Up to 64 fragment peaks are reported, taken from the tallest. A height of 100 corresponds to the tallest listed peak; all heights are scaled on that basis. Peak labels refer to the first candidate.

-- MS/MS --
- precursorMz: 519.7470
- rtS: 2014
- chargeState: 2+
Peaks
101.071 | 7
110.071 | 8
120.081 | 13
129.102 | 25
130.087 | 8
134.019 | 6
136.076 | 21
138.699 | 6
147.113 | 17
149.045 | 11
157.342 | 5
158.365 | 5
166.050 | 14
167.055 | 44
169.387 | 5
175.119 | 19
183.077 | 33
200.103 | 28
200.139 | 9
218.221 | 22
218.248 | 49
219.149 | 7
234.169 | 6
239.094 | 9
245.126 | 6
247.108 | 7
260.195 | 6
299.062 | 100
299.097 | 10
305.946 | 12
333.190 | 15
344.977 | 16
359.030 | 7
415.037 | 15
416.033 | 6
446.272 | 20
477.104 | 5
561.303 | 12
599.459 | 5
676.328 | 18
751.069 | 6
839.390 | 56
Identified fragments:
mz,ion
175.119,y1+
333.190,y3+
446.272,y4+
561.303,y5+
676.328,y6+
839.390,y7+
200.103,b2+
245.126,y2-NH3+
183.077,b2-NH3+
101.071,immonium Q
136.076,immonium Y
Candidate sequences:
- AQYDDIASR (confidence 0.99)
Modified residues: none
Monoisotopic mass: 1037.4778 Da
Mass error: +1.6 ppm
Matched intensity: 34%
Bond coverage: 6 of 8
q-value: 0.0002
Stretches of unproven order: A1-Q2, A7-S8

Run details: The sample material stems from Mus musculus. Recorded for this sample: material: back skin; extract: enzymatic decellularization (phospholipase A2). Digestion enzyme: trypsin. The measurements were made on Q Exactive HF.